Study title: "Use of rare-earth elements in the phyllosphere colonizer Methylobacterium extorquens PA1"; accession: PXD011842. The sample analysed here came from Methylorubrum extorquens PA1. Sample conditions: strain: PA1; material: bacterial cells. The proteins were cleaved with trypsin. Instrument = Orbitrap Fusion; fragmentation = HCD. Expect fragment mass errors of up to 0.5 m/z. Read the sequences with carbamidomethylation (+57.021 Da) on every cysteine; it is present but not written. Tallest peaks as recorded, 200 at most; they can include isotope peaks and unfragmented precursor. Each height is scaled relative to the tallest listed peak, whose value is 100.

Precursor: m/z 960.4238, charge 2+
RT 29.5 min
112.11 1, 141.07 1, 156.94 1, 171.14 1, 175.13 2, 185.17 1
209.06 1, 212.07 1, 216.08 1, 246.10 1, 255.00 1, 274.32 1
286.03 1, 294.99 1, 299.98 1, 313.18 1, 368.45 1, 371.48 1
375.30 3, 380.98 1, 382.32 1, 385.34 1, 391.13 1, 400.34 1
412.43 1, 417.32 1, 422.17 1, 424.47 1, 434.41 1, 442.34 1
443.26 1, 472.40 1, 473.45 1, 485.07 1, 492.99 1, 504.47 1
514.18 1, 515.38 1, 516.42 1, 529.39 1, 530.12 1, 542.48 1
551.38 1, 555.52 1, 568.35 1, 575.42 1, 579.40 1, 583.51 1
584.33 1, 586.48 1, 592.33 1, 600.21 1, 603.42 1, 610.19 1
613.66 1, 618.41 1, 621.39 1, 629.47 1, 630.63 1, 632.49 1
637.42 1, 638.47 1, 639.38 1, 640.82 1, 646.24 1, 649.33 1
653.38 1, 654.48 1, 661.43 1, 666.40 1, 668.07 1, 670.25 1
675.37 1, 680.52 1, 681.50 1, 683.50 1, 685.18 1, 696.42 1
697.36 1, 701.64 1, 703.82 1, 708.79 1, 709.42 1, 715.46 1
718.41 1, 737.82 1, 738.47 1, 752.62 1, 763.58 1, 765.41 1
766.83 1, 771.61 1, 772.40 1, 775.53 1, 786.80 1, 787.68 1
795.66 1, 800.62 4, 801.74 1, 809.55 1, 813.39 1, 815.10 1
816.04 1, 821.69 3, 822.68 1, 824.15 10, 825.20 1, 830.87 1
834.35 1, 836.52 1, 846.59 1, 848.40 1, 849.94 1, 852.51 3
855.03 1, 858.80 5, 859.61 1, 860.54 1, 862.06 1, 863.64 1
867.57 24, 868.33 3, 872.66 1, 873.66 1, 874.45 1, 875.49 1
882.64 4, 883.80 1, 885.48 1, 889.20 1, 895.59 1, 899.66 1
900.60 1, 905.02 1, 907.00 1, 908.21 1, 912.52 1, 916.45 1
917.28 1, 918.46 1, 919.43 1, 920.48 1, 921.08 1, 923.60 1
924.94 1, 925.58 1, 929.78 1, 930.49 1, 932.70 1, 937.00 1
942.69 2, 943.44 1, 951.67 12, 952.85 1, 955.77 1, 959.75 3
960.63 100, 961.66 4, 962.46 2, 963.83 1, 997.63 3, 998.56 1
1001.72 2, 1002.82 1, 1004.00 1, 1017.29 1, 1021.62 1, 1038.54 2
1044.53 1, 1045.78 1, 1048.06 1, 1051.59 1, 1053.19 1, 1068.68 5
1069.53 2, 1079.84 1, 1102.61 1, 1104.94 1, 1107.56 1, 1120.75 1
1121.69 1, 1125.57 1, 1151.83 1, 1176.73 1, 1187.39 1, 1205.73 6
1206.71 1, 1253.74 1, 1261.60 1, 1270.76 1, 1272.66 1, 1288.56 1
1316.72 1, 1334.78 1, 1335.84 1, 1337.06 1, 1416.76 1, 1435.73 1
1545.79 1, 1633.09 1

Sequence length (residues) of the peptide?
Its length is 18 residues.

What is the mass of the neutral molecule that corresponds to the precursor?
Result 1918.833 Da; calc: (m/z − 1.00728) × 2.

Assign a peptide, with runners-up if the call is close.
ADSPNTEHADSYGAESIR (0.99)

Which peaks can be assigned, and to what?
  175.13 y1
  375.30 y3
  568.35 b6-H2O
  603.42 y11++
  632.49 y6
  697.36 b7-H2O
  715.46 b7
  775.53 y14++
  795.66 y7
  824.15 y15++
  852.51 b8
  858.80 y16-H2O++
  867.57 y16++
  882.64 y8
  883.80 y8 M+1
  923.60 b9
  951.67 prec-H2O++
  997.63 y9
  998.56 y9 M+1
  1038.54 b10
  1068.68 y10
  1069.53 y10 M+1
  1107.56 b11-H2O
  1125.57 b11
  1205.73 y11
  1206.71 y11 M+1
  1288.56 b12
  1316.72 y12-H2O
  1334.78 y12
  1335.84 y12 M+1
  1416.76 b14
  1435.73 y13

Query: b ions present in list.
b7, b8, b9, b10, b11, b12 and b14.